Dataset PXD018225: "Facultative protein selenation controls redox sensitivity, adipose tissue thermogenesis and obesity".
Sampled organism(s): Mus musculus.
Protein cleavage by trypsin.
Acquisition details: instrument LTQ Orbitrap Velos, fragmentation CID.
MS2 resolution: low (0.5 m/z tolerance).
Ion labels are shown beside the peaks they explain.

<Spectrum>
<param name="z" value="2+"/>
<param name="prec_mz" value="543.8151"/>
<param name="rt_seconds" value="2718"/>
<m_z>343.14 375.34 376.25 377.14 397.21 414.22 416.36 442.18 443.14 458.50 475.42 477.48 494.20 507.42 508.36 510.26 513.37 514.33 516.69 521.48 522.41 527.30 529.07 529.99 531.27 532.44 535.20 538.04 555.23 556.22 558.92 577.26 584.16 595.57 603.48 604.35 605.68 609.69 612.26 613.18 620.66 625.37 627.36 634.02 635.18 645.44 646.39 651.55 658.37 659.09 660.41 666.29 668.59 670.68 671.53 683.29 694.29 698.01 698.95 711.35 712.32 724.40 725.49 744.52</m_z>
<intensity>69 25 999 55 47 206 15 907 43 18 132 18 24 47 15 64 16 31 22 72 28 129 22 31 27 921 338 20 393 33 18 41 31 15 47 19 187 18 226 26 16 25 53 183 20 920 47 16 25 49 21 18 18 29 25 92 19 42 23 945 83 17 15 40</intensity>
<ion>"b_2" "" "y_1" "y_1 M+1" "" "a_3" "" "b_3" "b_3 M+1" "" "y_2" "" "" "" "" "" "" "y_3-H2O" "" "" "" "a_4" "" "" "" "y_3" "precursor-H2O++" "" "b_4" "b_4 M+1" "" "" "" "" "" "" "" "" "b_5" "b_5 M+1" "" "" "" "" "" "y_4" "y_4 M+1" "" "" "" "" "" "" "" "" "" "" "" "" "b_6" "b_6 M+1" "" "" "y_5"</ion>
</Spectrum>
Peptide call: C(+125.05)NVIGVK(+229.16) 98%
Modified residues: N-ethylmaleimide on C1 and a TMT 6/10/11-plex tag on K7 | Calculated mass: 1085.6106 Da | Precursor mass error: +4.6 ppm | Share of listed intensity explained: 80% | Backbone bonds with an ion: 5 of 6 | Protein: Mitochondrial Rho GTPase 1 (Rhot1, Q8BG51) | Species: Mus musculus